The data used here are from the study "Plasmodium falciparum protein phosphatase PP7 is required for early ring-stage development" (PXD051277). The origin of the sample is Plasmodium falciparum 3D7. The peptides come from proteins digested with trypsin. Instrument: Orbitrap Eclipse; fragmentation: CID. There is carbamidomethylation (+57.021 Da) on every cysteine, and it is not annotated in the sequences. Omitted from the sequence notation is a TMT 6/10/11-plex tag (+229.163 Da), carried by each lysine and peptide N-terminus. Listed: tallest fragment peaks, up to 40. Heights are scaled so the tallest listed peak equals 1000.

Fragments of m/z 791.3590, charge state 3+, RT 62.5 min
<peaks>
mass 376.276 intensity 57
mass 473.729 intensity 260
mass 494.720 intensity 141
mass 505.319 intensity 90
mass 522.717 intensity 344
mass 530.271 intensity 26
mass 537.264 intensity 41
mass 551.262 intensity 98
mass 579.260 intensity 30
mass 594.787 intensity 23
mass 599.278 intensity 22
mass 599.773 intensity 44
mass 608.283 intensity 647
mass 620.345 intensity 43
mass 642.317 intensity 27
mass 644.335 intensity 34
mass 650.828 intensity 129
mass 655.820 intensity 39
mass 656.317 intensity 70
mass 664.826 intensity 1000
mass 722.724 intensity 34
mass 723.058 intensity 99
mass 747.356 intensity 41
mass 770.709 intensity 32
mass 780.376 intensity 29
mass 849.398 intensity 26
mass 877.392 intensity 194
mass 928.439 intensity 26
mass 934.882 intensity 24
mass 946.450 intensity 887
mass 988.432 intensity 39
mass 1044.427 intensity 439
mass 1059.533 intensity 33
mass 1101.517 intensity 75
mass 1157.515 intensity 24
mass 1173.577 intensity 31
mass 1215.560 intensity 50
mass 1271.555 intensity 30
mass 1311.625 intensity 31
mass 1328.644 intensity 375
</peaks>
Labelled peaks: 376.276 = y(1) +K | 505.319 = y(2) +E | 620.345 = y(3) +D | 780.376 = y(4) +C | 1044.427 = y(6) +PS[+79.9663] | 522.717 = y(6)++ | 1157.515 = y(7) +I | 579.260 = y(7)++ | 1271.555 = y(8) +N | 644.335 = b(3) +NYH | 988.432 = b(6) +DND | 494.720 = b(6)++ | 1101.517 = b(7) +I | 551.262 = b(7)++ | 1215.560 = b(8) +N | 608.283 = b(8)++ | 1328.644 = b(9) +I | 664.826 = b(9)++ | 849.398 = y(5)-H3PO4 | 946.450 = y(6)-H3PO4 | 473.729 = y(6)-H3PO4++ | 1059.533 = y(7)-H3PO4 | 530.271 = y(7)-H3PO4++ | 1173.577 = y(8)-H3PO4 | 599.278 = b(8)-H2O++ | 599.773 = b(8)-NH3++ | 1311.625 = b(9)-NH3 | 655.820 = b(9)-H2O++ | 656.317 = b(9)-NH3++
Likeliest peptide: NYHDNDINIPS[+79.9663]CDEK (confidence 99%)
Formula: C91[13C]8H153N24[15N]2O37PS
Cleavages seen: 9 of 14
Neutral mass: 2371.055 Da
Residues the ladder does not order: N1-H3, D4-D6, P10-S11